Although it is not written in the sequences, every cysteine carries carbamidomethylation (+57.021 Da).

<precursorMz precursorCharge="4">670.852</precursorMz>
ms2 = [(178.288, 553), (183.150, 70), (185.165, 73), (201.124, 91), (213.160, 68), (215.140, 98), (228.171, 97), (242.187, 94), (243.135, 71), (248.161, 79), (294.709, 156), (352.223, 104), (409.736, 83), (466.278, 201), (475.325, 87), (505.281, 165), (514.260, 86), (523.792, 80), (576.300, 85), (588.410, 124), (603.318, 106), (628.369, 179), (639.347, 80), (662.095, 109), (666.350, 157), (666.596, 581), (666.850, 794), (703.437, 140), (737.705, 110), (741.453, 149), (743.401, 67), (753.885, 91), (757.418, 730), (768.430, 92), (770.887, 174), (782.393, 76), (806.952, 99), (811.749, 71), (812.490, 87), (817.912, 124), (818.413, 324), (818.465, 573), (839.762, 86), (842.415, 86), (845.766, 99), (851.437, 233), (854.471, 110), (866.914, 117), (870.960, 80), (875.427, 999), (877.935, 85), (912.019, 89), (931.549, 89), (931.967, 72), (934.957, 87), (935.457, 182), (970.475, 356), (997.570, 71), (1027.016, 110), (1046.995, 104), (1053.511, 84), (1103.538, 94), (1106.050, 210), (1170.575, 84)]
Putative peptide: KVLESAIANAE(me)HNDGADIDDLKVTK
How sure: highly likely
PTMs: methylation on E11
Taxon: Escherichia coli
Neutral mass: 2679.379 Da
Matched peaks:
185.165 VL-CO internal
201.124 VT internal
213.160 VL internal
215.140 LE-CO internal
228.171 b2
242.187 LK internal
243.135 LE internal
248.161 y2
294.709 y5 2+
352.223 y6 2+
409.736 y7 2+
466.278 y8 2+
475.325 y4
514.260 y14 3+
523.792 y9 2+
588.410 y5
628.369 b6
639.347 b12 2+
666.350 precursor-H2O 4+
666.596 precursor-NH3 4+
666.850 precursor-NH3 4+ iso1
703.437 y6
737.705 y21 3+
741.453 b7
753.885 b14 2+
770.887 y14 2+
782.393 b15 2+
811.749 b23 3+
812.490 b8
817.912 b16 2+
818.413 y23 3+
818.465 y7
842.415 y15 2+
851.437 y24 3+
866.914 b17-NH3 2+
875.427 b17 2+
877.935 y16 2+
931.549 y8
931.967 b18 2+
934.957 y17 2+
935.457 y17 2+ iso1
970.475 y18 2+
997.570 b10
1027.016 y19 2+
1046.995 b20 2+
1103.538 b21 2+
1106.050 y21 2+
1170.575 y22 2+

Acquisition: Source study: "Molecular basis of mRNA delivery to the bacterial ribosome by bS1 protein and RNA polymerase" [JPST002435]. Biological source: Escherichia coli. Experimental condition: fraction: peptide SEC fraction 7. Proteins were subjected to digestion with trypsin. How were the spectra acquired? On Orbitrap Fusion Lumos, using HCD.